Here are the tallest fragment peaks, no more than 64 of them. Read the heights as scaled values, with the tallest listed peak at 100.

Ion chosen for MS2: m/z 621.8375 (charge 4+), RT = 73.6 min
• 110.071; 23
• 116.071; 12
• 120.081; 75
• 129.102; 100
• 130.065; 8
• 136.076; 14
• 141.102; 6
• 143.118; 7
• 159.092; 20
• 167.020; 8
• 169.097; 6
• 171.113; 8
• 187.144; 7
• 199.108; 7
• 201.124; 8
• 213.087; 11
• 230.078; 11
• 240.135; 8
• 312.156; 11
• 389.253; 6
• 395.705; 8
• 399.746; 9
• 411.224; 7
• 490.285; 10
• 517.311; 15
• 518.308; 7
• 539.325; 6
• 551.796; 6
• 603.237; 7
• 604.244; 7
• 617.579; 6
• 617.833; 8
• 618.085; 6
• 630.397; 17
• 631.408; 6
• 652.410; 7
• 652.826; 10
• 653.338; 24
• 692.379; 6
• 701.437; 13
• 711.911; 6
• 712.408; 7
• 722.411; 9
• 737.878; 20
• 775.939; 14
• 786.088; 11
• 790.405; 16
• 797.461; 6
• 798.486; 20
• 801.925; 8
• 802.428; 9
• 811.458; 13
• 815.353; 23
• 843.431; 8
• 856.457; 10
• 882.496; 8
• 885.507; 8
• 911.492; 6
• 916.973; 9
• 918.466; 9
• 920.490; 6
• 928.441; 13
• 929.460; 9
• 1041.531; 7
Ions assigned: [(110.071, "H immonium"), (136.076, "Y immonium"), (312.156, "internal PDV"), (395.705, "y6++"), (411.224, "internal PDVV"), (490.285, "y4"), (539.325, "b5"), (551.796, "y9++"), (617.579, "precursor-NH3++++"), (617.833, "precursor-NH3++++ iso1"), (618.085, "precursor-NH3++++ iso2"), (652.410, "b6"), (652.826, "y11++"), (653.338, "y5"), (737.878, "y13++"), (786.088, "y21+++"), (790.405, "y6"), (801.925, "y14++"), (802.428, "y14++ iso1"), (882.496, "b8"), (916.973, "y16++"), (918.466, "y7")]
Proposed peptides:
1. KPDVVITEKGISDLAQHYLMRA - 99%
PTMs: none
Formula: C110H182N30O33S
Calculated mass: 2483.3206 Da
Matched intensity: 30%
Backbone bonds with an ion: 11 of 21
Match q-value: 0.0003
Observed mass: 2483.321 Da
Order not fixed by the main ion series: P2-V5, T7-E8, G10-I11, S12-D13, L14-A15, L19-A22

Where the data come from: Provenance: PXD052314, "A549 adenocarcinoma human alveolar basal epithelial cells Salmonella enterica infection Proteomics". Species in the dataset: Escherichia coli and Homo sapiens. There was no protease digestion in this experiment. Instrument: Orbitrap Exploris 480 (fragmentation by HCD).